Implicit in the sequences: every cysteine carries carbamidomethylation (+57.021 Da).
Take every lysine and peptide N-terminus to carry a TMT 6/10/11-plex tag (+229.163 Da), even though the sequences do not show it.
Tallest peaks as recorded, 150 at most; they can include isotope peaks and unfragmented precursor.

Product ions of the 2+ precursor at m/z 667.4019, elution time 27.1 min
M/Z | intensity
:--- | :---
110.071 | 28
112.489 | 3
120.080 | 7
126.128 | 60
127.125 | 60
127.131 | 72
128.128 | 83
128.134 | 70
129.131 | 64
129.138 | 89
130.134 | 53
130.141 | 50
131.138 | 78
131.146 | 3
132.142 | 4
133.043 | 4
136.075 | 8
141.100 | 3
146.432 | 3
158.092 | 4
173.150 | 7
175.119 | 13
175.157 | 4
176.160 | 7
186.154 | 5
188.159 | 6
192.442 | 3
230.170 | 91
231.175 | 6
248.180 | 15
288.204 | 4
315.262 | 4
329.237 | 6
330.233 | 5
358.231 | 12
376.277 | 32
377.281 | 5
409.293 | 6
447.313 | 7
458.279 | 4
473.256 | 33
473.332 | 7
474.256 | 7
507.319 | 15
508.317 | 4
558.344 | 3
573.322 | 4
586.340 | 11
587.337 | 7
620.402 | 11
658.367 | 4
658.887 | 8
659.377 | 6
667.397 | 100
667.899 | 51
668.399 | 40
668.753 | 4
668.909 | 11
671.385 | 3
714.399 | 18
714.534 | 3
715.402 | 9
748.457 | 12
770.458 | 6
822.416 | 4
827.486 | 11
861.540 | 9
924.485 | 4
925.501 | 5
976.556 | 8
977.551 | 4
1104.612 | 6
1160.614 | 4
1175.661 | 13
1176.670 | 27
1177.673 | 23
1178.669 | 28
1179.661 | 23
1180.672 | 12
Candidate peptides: {"QDIQIMK": 0.99}
Modified residues: only the fixed ones; Chemical formula: C53[13C]8H106N12[15N]2O16S; Theoretical neutral mass: 1332.7841 Da; Precursor error: +3.9 ppm; Intensity explained: 77%; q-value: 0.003; Source protein: Serine protease inhibitor Kazal-type 4 (SPINK4, O60575); Protein positions: 76-82; Taxon: Homo sapiens
Interpreted peaks:
126.128,reporter ion
127.125,reporter ion
127.131,reporter ion
128.128,reporter ion
128.134,reporter ion
129.131,reporter ion
129.138,reporter ion
130.134,reporter ion
130.141,reporter ion
131.138,reporter ion
131.146,reporter ion
132.142,reporter ion isotope
230.170,intact tag
231.175,intact tag isotope
330.233,a1
358.231,b1
376.277,y1
377.281,y1 isotope
473.256,b2
474.256,b2 isotope
507.319,y2
558.344,a3
586.340,b3
620.402,y3
658.887,parent-NH3 2+
667.397,parent 2+
667.899,parent 2+ isotope
668.399,parent 2+ 2nd isotope
714.399,b4
715.402,b4 isotope
748.457,y4
827.486,b5
861.540,y5
976.556,y6
977.551,y6 isotope

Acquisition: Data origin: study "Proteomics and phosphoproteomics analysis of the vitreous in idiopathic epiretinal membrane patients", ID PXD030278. Sample: Homo sapiens. Recorded for this sample: material: vitreous humor. Proteins were proteolysed with trypsin. These are HCD spectra acquired on Orbitrap Exploris 480.